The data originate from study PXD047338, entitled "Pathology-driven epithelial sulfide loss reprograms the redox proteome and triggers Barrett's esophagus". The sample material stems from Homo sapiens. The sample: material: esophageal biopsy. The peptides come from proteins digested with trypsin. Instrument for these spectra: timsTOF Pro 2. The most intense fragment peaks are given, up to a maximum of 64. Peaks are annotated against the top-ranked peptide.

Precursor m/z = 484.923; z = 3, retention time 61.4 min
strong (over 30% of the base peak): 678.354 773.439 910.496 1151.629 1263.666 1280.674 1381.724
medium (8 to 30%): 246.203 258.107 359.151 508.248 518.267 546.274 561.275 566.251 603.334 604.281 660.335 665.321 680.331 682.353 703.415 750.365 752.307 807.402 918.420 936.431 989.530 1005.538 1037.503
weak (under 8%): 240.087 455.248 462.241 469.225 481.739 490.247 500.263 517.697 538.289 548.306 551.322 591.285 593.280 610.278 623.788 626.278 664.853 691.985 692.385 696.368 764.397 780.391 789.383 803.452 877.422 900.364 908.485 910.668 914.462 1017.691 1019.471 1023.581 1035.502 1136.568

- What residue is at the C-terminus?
  Lysine [K].

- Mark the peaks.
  [(1151.629, "y11"), (773.439, "y7"), (1280.674, "y12"), (910.496, "y8"), (1381.724, "y13"), (1263.666, "y12-NH3"), (603.334, "y5"), (680.331, "b7"), (359.151, "b4"), (682.353, "y13-H2O 2+"), (258.107, "internal EGA"), (1023.581, "y9"), (490.247, "b10 2+")]

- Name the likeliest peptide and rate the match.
  ATEGAIHAVEEVVK, 99%

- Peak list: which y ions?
  y5, y7, y8, y9, y11, y12 and y13.

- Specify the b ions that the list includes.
  b4, b7 and b10.